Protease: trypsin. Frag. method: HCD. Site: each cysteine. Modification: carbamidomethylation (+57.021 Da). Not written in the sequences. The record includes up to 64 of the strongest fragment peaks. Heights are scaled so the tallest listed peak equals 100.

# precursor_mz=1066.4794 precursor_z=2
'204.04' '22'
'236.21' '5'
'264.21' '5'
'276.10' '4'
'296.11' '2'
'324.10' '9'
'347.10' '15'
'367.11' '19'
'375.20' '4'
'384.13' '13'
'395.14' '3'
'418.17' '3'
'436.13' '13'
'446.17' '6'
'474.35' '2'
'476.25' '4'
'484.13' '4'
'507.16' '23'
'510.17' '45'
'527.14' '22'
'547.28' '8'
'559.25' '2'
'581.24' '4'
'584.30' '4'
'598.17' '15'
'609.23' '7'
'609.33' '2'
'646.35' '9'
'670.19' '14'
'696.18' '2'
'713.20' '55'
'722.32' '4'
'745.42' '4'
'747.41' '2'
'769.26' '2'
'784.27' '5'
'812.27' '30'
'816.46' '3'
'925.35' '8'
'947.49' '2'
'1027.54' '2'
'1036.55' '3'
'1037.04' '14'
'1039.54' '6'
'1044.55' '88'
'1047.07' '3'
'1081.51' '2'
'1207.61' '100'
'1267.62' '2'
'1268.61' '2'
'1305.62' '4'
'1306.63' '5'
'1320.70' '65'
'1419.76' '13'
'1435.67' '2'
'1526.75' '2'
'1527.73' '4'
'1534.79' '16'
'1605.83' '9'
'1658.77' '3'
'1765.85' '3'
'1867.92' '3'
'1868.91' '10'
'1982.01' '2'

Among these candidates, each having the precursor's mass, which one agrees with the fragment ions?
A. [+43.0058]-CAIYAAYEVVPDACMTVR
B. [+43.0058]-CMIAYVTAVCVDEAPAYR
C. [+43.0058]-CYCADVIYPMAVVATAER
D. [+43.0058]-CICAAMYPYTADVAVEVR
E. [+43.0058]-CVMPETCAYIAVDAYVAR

Candidate C.

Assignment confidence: almost certain, 99%
Annotated peaks: b1 = 204.04 | int(YC-28) = 296.11 | int(YC) = 324.10 | int(CAD) = 347.10 | b2 = 367.11 | y3 = 375.20 | int(YCA) = 395.14 | int(CADV) = 446.17 | y4 = 476.25 | int(YCAD) = 510.17 | b3 = 527.14 | y5 = 547.28 | b4 = 598.17 | y6 = 646.35 | b5 = 713.20 | y7 = 745.42 | a6 = 784.27 | b6 = 812.27 | y8 = 816.46 | b7 = 925.35 | y9 = 947.49 | y10 = 1044.55 | y11 = 1207.61 | y12 = 1320.70 | y13 = 1419.76 | y14 = 1534.79 | y15 = 1605.83 | y16 = 1765.85